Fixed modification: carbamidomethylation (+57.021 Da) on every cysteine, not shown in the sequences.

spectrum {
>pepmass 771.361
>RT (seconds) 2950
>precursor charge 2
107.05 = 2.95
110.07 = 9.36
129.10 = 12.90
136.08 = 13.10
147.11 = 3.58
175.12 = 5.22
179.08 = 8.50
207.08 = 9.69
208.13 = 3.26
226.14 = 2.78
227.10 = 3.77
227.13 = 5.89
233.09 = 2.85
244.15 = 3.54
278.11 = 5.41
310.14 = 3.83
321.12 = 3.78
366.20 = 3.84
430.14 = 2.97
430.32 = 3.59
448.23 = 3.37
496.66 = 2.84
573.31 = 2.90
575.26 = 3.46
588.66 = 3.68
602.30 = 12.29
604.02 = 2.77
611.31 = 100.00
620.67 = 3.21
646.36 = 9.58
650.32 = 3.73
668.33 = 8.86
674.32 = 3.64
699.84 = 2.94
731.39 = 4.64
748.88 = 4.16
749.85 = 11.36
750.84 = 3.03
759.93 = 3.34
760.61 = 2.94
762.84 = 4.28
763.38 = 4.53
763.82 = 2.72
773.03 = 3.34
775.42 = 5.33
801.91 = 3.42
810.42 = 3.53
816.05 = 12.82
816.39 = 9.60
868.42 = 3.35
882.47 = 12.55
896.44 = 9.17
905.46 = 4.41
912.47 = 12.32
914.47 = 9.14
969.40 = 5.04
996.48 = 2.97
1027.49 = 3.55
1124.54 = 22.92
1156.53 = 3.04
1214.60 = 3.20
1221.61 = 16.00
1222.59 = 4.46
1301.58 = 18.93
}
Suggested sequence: (+43.01)-YNPPDHEVVAMAR
Conf.: 99%
Elemental formula: C66H100N20O21S; Calculated mass: 1540.7093 Da; Matched intensity: 52%; Bonds covered: 9 of 12; Measured neutral mass: 1540.707 Da; Order not fixed by the main ion series: A10-A12
Fragment assignments: y1 +R 175.12 | y4 +AMA 448.23 | y6 +VV 646.36 | y7 +E 775.42 | y8 +H 912.47 | y9 +D 1027.49 | y10 +P 1124.54 | y11 +P 1221.61 | y11^2 611.31 | y12^2 +N 668.33 | b1 +(+43.01)-Y 207.08 | b2 +N 321.12 | y11-H2O^2 602.30 | a1 179.08 | precursor-NH3^2 762.84 | int. PPD 310.14 | imm H 110.07 | imm Y 136.08

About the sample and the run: The sample was prepared from Homo sapiens. Protease: trypsin. Fragmentation = HCD.